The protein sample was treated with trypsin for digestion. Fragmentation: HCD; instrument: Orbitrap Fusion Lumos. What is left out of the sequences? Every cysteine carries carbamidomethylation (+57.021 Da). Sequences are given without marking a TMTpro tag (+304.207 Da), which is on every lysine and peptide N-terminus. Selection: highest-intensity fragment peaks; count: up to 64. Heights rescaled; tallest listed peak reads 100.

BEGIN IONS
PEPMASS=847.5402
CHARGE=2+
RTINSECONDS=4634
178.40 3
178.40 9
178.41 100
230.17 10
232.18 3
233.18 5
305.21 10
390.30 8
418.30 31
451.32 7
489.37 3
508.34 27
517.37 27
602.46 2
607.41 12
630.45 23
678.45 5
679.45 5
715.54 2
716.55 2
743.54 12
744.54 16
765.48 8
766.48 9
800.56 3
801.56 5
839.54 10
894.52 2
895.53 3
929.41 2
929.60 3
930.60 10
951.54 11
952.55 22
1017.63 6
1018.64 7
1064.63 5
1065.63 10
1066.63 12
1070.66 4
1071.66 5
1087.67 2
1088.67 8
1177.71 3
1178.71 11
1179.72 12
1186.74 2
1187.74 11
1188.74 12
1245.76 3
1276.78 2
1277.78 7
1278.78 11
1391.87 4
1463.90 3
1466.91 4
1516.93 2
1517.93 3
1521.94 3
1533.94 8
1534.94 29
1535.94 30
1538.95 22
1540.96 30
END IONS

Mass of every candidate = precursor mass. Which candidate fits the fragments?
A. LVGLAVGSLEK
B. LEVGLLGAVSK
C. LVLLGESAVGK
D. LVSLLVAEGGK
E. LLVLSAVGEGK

The peptide is LVLLGESAVGK (C). A count of matched b and y ions gives 5 for A, 5 for B, 18 for C, 7 for D and 9 for E.

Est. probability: 99%
Marked peaks: 305.21 is tag ion, 390.30 is a1, 418.30 is b1, 451.32 is y1, 489.37 is a2, 508.34 is y2, 517.37 is b2, 602.46 is a3, 607.41 is y3, 630.45 is b3, 678.45 is y4, 715.54 is a4, 743.54 is b4, 765.48 is y5, 800.56 is b5, 894.52 is y6, 929.60 is b6, 951.54 is y7, 1064.63 is y8, 1087.67 is b8, 1177.71 is y9, 1186.74 is b9, 1276.78 is y10